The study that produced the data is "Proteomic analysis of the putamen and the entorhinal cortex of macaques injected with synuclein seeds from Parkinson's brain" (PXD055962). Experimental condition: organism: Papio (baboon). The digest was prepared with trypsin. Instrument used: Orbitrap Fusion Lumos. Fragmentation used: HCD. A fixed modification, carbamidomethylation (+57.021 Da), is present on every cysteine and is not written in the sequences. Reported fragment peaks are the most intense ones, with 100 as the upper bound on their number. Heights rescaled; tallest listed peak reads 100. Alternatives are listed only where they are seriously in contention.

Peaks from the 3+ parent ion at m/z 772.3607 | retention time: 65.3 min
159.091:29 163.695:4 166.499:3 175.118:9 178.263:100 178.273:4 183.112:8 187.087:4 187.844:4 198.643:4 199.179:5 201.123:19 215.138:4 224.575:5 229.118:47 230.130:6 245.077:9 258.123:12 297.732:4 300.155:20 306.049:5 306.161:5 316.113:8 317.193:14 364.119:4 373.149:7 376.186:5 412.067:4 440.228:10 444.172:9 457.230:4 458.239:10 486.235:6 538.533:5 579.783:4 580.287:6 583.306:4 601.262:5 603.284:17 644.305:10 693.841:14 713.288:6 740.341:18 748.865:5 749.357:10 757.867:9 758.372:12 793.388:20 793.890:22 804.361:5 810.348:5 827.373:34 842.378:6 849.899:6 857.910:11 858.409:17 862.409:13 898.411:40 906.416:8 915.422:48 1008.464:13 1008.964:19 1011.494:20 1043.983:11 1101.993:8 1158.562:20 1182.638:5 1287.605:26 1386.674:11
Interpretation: LDAWDEAQVEFLASHGNDAAR - firm
Modifications: none | Calculated monoisotopic mass: 2314.0614 Da | Precursor mass error: -0.5 ppm | Explained intensity: 73% | Cleavages seen: 16 of 20 | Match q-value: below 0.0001 | Measured neutral mass: 2314.060 Da
Peak identities: 159.091 is imm. W, 175.118 is y1, 201.123 is a2, 229.118 is b2, 230.130 is internal-AW-CO, 245.077 is internal-DE, 258.123 is internal-AW, 300.155 is b3, 316.113 is internal-DEA, 317.193 is y3, 373.149 is internal-DAW, 376.186 is internal-VEF, 444.172 is internal-DEAQ, 458.239 is a4, 486.235 is b4, 579.783 is y11²⁺, 580.287 is y11²⁺ isotope, 601.262 is b5, 603.284 is y6, 644.305 is y12²⁺, 693.841 is y13²⁺, 740.341 is y7, 748.865 is y14-H2O²⁺, 749.357 is y14-NH3²⁺, 757.867 is y14²⁺, 758.372 is y14²⁺ isotope, 793.388 is y15²⁺, 793.890 is y15²⁺ isotope, 810.348 is y8-NH3, 827.373 is y8, 857.910 is y16²⁺, 858.409 is y16²⁺ isotope, 898.411 is y9, 906.416 is y17-H2O²⁺, 915.422 is y17²⁺, 1008.464 is y18²⁺, 1008.964 is y18²⁺ isotope, 1011.494 is y10, 1043.983 is y19²⁺, 1158.562 is y11, 1287.605 is y12, 1386.674 is y13